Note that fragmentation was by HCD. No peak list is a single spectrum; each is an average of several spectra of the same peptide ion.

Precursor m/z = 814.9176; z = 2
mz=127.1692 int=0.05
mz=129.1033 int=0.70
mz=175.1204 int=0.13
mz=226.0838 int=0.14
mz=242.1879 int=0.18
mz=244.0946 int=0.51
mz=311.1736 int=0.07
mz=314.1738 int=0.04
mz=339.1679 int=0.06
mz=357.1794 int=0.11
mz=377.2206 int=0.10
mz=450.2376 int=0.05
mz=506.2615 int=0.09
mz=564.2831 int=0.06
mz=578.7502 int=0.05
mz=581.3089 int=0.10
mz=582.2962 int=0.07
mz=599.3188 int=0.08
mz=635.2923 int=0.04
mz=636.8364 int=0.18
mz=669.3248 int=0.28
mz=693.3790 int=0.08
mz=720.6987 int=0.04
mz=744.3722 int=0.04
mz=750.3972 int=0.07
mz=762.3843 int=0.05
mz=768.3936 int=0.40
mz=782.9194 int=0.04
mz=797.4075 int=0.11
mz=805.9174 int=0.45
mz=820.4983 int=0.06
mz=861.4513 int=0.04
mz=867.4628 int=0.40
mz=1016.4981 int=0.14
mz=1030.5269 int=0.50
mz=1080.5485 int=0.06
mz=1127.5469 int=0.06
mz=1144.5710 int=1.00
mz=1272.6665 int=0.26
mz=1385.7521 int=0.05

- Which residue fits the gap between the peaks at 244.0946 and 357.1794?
  The residue mass of leucine or isoleucine (L/I) is 113.0841, which matches the gap of 113.0848.

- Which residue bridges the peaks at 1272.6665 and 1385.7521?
  The peaks are 113.0856 apart, matching leucine or isoleucine (L/I) with residue mass 113.0841.

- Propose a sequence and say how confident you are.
  #1 ENLKNYVVYETTR (prob. 99%)

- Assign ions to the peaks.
  175.1204 (y1), 226.0838 (b2-H2O), 242.1879 (LK internal), 244.0946 (b2), 339.1679 (b3-H2O), 357.1794 (b3), 377.2206 (y3), 506.2615 (y4), 581.3089 (b5-H2O), 582.2962 (b5-NH3), 599.3188 (b5), 636.8364 (y10++), 669.3248 (y5), 693.3790 (y11++), 744.3722 (b6-H2O), 750.3972 (y12++), 762.3843 (b6), 768.3936 (y6), 805.9174 (parent-H2O++), 861.4513 (b7), 867.4628 (y7), 1030.5269 (y8), 1127.5469 (y9-NH3), 1144.5710 (y9), 1272.6665 (y10), 1385.7521 (y11)